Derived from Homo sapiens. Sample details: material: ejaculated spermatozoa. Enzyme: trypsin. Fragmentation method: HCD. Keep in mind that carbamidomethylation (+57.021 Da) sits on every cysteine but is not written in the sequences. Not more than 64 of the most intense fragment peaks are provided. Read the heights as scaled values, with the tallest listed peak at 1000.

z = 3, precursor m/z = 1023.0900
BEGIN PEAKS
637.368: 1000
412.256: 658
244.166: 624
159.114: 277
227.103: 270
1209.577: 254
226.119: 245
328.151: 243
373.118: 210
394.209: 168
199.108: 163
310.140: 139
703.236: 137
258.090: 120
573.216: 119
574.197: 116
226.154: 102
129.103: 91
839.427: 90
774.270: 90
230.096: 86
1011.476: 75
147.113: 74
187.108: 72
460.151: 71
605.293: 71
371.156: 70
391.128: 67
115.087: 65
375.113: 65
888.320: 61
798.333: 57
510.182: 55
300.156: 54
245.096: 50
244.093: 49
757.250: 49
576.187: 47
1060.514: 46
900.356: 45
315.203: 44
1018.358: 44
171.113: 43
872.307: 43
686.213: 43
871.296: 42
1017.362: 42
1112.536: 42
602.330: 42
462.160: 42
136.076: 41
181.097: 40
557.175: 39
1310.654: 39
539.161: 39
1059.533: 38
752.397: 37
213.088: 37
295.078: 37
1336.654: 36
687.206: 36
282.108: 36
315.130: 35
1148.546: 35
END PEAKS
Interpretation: [+42.0106]-SVPCDSNEANEMMPETSSGYSDPQPAPK
Reliability: fairly high
Calculated mass: 3066.2529 Da; Mass error: -1.5 ppm; Intensity explained: 53%; Backbone bonds with an ion: 7 of 27; Precursor neutral mass: 3066.248 Da; Stretches of unproven order: S1-Y20, P23-Q24
Marked peaks:
y6	637.368
y4	412.256
y2	244.166
internal PET	328.151
internal PCD	373.118
internal PQPA	394.209
internal PET-H2O	310.140
internal PCDSNE	703.236
internal PCDSN	574.197
y2-H2O	226.154
y1-H2O	129.103
y8	839.427
y1	147.113
internal PCDS	460.151
y3	315.203
immonium Y	136.076
y7	752.397
internal NEA	315.130